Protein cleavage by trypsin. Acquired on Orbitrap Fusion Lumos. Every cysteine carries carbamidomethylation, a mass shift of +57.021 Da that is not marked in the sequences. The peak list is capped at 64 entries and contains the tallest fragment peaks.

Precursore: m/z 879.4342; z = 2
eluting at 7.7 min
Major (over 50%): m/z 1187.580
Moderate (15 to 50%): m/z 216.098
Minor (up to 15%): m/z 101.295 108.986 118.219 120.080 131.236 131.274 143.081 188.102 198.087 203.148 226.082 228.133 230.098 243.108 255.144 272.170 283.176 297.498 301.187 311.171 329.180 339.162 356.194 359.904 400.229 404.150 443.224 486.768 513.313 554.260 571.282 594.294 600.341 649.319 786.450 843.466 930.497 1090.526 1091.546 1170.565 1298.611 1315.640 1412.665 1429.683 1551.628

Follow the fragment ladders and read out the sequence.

The precursor sits at m/z 879.4342 with charge 2+, so the neutral mass is 1756.854 Da.

y ladder, read from the C-terminal end, beginning with water plus a proton (19.018):
y2 272.170: +253.152 = a gap that fits P + R (order open)
y3 400.229: +128.059 = Q
y4 513.313: +113.084 = L/I
y5 600.341: +87.028 = S
y7 786.450: +186.109 = a gap that fits S + V (order open)
y8 843.466: +57.016 = G
y9 930.497: +87.031 = S
y10 1090.526: +160.029 = C(+57.02)
y11 1187.580: +97.054 = P
y12 1315.640: +128.060 = Q
y13 1429.683: +114.043 = N
From the final y ion to the whole peptide (MH+): 328.18 = an unread stretch

From the N-terminus, the b series, with one proton (1.007) as its origin:
b2 216.098: +215.091 = a gap that fits N + T, or Q + S (order open)
b3 329.180: +113.082 = L/I
b4 443.224: +114.044 = N
b5 571.282: +128.058 = Q

Partial sequence: {215.091}LNQPCSG{186.109}SLQ{253.152}. L is written for L/I.

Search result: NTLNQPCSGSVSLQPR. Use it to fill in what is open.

NT accounts for the 215.091 gap (calc. 215.091).
SV accounts for the 186.109 gap (calc. 186.100).
PR accounts for the 253.152 gap (calc. 253.154).
Calculated mass 1756.853 Da; observed 1756.854 Da.

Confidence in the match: 99%
Fragment annotation: 1187.580 (y11); 216.098 (b2); 1429.683 (y13); 843.466 (y8); 272.170 (y2); 1315.640 (y12); 600.341 (y5); 1090.526 (y10); 930.497 (y9); 188.102 (a2); 443.224 (b4); 311.171 (b3-H2O); 571.282 (b5); 400.229 (y3); 329.180 (b3); 594.294 (y11(2+)); 228.133 (int. LN); 786.450 (y7); 243.108 (int. NQ); 554.260 (b5-NH3); 1412.665 (y13-NH3); 649.319 (y12-H2O(2+)); 301.187 (a3); 1170.565 (y11-NH3); 1298.611 (y12-NH3); 356.194 (int. LNQ); 198.087 (b2-H2O); 255.144 (y2-NH3); 513.313 (y4)